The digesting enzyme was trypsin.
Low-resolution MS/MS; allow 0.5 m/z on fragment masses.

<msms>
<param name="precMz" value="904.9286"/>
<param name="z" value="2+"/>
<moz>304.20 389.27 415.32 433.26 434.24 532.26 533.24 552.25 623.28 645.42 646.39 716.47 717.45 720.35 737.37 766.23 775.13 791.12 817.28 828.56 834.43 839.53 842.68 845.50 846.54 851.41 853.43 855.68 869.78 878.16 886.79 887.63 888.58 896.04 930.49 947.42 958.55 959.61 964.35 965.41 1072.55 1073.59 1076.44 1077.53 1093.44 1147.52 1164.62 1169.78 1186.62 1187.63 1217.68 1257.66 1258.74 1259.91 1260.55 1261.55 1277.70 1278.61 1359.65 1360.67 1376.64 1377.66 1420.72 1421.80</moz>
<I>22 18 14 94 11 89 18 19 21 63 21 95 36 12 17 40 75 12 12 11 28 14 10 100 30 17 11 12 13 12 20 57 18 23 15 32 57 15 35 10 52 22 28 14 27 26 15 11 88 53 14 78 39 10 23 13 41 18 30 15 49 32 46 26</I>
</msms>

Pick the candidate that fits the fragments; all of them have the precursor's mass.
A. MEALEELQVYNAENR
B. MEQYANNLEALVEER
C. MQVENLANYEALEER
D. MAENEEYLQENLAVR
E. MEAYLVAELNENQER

B - MEQYANNLEALVEER. Series b and y, matched ions: 4 for A, 23 for B, 5 for C, 2 for D and 5 for E.

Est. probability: 99%
Fragment assignments: y2 304.20, y3 433.26, y4 532.26, y5 645.42, y6 716.47, y7 845.50, y8 958.55, y9 1072.55, y10 1186.62, y11 1257.66, y12 1420.72, y13^2+ 775.13, y14^2+ 839.53, b3 389.27, b4 552.25, b5 623.28, b6 737.37, b7 851.41, b8 964.35, b9 1093.44, b10 1164.62, b11 1277.70, b12 1376.64, b6-17 720.35, b8-17 947.42, b9-17 1076.44, b10-17 1147.52, b11-17 1260.55, b12-17 1359.65, precursor-18^2+ 896.04, y3 iso1 434.24, y4 iso1 533.24, y5 iso1 646.39, y6 iso1 717.45, y7 iso1 846.54, y8 iso1 959.61, b8 iso1 965.41, y9 iso1 1073.59, b9-17 iso1 1077.53, y10 iso1 1187.63, y11 iso1 1258.74, b11-17 iso1 1261.55, b11 iso1 1278.61, b12-17 iso1 1360.67, b12 iso1 1377.66, y12 iso1 1421.80